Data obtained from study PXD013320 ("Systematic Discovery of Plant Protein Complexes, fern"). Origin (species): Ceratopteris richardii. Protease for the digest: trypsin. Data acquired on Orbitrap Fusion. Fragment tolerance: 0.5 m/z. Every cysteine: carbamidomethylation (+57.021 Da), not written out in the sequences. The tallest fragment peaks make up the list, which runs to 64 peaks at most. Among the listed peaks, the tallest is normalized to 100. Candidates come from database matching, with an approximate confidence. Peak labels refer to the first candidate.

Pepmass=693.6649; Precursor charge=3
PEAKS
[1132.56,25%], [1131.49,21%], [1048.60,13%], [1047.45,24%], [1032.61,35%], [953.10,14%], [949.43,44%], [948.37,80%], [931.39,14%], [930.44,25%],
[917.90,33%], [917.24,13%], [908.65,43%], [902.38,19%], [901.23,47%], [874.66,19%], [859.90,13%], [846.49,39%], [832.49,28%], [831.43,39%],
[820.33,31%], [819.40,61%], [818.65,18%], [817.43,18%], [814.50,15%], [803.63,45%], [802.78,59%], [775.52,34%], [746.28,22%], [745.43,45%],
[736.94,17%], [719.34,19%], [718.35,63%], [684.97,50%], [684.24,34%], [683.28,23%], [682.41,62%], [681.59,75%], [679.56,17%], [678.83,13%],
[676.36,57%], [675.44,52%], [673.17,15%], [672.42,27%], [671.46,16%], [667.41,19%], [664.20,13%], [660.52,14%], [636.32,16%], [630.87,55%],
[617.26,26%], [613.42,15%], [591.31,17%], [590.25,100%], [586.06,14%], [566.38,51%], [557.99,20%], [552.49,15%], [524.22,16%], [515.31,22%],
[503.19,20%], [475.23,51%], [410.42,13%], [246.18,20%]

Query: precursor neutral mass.
By the relation M = (m/z − 1.00728) × 3, M is 2077.973 Da.

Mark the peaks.
ion	m/z
y2 +AR	246.18
y5 +GGD	475.23
y6 +D	590.25
y7 +Q	718.35
y8 +T	819.40
y8++	410.42
y9 +E	948.37
y10 +V	1047.45
y10++	524.22
y11++ +W	617.26
b8	846.49
b9 +W	1032.61
b10 +V	1131.49
b10++	566.38
b11++ +E	630.87
b12++ +T	681.59
b13++ +Q	745.43
b14++ +D	802.78
b15++ +G	831.43
b16++ +G	859.90
b17++ +D	917.90
b18++ +A	953.10
y9-H2O	930.44
y10-H2O++	515.31
b12-H2O++	672.42
y6 iso1	591.31
y7 iso1	719.34
y8 iso1	820.33
y9-H2O iso1	931.39
y9 iso1	949.43
y10 iso1	1048.60

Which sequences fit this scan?
* ADKPASLYWVETQDGGDAR [0.99]

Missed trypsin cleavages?
None were missed.

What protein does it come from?
Probable glutamyl endopeptidase, chloroplastic (KP509_01G107700, A0A8T2VP26), residues 422 to 440.